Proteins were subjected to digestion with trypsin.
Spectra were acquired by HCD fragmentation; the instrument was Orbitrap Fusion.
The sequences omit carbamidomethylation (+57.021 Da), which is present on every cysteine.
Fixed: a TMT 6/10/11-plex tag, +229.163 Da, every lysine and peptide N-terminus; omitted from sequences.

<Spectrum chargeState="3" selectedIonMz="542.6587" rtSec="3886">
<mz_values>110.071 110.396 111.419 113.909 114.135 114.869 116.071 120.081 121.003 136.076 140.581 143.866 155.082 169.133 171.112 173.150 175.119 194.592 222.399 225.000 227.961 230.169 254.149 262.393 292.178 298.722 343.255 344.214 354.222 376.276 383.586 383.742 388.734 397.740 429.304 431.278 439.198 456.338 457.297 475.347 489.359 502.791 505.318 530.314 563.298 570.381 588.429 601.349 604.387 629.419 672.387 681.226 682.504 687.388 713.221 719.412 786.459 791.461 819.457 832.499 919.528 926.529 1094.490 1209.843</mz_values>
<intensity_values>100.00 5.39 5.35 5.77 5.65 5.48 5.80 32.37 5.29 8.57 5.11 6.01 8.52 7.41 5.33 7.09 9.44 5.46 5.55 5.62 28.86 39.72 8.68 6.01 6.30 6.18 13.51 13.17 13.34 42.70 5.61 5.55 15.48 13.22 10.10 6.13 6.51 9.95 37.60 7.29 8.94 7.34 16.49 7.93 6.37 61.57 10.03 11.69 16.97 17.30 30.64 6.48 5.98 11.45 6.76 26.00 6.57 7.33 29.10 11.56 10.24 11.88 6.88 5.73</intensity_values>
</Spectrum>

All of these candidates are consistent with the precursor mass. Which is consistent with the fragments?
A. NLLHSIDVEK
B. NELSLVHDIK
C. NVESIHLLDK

It's A: NLLHSIDVEK.

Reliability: 0.99
Labelled peaks: 110.071 = Imm-H; 230.169 = cleaved tag; 344.214 = b1; 354.222 = b4++; 376.276 = y1; 388.734 = b5-H2O++; 397.740 = b5++; 429.304 = a2; 457.297 = b2; 502.791 = b7-H2O++; 505.318 = y2; 570.381 = b3; 604.387 = y3; 719.412 = y4; 832.499 = y5; 919.528 = y6